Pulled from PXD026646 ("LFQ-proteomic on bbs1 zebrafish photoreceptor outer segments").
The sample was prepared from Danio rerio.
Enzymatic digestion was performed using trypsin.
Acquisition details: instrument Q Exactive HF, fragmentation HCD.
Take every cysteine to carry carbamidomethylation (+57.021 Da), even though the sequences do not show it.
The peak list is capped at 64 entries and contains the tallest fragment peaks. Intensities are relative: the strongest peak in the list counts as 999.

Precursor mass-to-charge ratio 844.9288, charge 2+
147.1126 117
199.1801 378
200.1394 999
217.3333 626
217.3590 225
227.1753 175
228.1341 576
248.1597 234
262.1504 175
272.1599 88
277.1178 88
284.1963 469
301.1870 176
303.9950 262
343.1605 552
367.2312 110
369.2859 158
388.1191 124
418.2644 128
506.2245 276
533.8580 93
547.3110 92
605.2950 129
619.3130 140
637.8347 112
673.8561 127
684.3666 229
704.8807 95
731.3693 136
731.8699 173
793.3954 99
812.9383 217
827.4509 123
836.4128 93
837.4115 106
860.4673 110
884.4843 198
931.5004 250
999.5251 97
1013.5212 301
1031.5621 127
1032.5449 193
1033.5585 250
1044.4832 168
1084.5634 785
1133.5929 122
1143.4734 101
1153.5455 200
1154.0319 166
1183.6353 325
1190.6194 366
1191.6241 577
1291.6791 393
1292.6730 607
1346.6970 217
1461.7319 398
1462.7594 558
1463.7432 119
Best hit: NIDYVAESIHEAVTK
Probability correct: 99%
PTMs: none
Chemical formula: C74H117N19O26
Error: +0.8 ppm
Intensity explained: 42%
Bond coverage: 11 of 14
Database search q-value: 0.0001
Protein: Aspartate aminotransferase (got1, Q7ZUW8)
Neutral mass: 1687.843 Da
Order taken from the database: N1-I2, S8-I9, A12-V13
What each peak is: y1 at 147.11; y2 at 248.16; y4 at 418.26; y5 at 547.31; y6 at 684.37; y8 at 884.48; y9 at 1013.52; y10 at 1084.56; y11 at 1183.64; y12 at 1346.70; y12++ at 673.86; y13 at 1461.73; y13++ at 731.37; b2 at 228.13; b3 at 343.16; b4 at 506.22; b5 at 605.30; a2 at 200.14; precursor-NH3++ at 836.41; internal AVT at 272.16; y13++ isotope at 731.87